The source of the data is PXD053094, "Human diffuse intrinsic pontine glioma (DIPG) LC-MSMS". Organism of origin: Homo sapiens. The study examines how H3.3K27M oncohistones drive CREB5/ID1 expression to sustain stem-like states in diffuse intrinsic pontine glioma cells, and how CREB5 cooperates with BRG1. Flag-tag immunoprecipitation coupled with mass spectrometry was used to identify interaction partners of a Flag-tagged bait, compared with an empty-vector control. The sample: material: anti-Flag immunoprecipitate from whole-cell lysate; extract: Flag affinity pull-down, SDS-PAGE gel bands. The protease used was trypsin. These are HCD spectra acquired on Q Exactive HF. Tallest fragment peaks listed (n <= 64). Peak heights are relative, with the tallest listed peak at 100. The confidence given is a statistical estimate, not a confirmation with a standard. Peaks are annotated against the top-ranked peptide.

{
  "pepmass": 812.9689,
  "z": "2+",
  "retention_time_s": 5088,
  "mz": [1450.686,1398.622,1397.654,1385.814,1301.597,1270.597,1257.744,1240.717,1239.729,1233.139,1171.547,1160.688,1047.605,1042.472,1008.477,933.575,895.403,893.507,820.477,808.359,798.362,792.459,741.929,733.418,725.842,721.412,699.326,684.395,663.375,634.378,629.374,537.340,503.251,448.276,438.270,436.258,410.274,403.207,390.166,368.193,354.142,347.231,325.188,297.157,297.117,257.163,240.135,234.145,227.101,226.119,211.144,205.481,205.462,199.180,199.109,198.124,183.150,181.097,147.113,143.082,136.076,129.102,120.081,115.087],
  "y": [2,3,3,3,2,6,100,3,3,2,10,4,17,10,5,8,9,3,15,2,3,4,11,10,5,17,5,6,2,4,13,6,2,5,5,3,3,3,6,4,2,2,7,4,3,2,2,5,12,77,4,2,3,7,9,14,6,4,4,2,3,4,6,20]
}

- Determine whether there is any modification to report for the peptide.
  The answer is no.

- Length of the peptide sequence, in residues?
  Peptide length = 16 residues.

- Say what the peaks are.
  a2+ (115.087); y1-H2O+ (129.102); b2+ (143.082); y1+ (147.113); internal PL-CO (183.150); internal PQ-CO (198.124); internal PL (211.144); internal PQ (226.119); y2+ (234.145); b3+ (240.135); internal APQ (297.157); internal PLN (325.188); y3+ (347.231); b4+ (368.193); internal PQPL (436.258); internal PLNL (438.270); y4+ (448.276); internal PLNLV (537.340); y12++ (629.374); y6+ (634.378); y13-H2O++ (684.395); y7+ (721.412); y14-NH3++ (733.418); y14++ (741.929); y8+ (820.477); y10+ (1047.605); y11+ (1160.688); y12-H2O+ (1239.729); y12-NH3+ (1240.717); y12+ (1257.744); y13+ (1385.814)

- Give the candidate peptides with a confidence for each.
  AAPQPLNLVSSVTLSK (confidence 0.99)

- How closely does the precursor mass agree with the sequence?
  Using the theoretical m/z of 812.9671, one obtains an error of +2.3 ppm.